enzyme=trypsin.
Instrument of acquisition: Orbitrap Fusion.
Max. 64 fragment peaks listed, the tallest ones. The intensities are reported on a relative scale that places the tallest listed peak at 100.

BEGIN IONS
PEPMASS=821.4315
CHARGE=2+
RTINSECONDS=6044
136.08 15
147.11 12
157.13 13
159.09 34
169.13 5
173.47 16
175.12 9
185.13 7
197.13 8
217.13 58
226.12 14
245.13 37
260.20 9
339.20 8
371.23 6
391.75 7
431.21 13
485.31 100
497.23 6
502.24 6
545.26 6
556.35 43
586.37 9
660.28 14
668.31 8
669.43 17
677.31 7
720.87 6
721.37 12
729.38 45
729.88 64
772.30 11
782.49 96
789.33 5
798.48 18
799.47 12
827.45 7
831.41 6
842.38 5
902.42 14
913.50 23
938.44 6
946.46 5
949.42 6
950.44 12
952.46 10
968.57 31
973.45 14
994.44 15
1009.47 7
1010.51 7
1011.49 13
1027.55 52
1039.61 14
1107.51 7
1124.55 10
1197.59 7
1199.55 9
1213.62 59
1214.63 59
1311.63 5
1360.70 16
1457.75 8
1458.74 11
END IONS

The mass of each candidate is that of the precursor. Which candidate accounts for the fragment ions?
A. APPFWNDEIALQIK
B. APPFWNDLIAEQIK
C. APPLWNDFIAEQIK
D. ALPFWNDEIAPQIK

The answer is ALPFWNDEIAPQIK, option D. Matching b and y ions: 2 for A, 2 for B, 2 for C and 14 for D.

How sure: 0.99
Peak assignments:
147.11 → y1
157.13 → a2
159.09 → imm W
185.13 → b2
217.13 → int. PF-28
226.12 → int. PQ
245.13 → int. PF
260.20 → y2
339.20 → int. PQI
371.23 → y3-17
431.21 → int. PFW
485.31 → y4
545.26 → int. PFWN
556.35 → y5
660.28 → int. PFWND
669.43 → y6
729.38 → b6
798.48 → y7
913.50 → y8
973.45 → b8
1010.51 → y9-17
1027.55 → y9
1213.62 → y10
1214.63 → y10 isotope
1360.70 → y11
1457.75 → y12
1458.74 → y12 isotope
Likely interfering peptide: QIEGHTIC[Carboxymethyl]ALGDGAAWPVQGLIR, 3+, precursor 821.75. Ions: y1 175.12, y5 586.37, y7 782.49, y8 968.57, y9 1039.61, b10 1124.55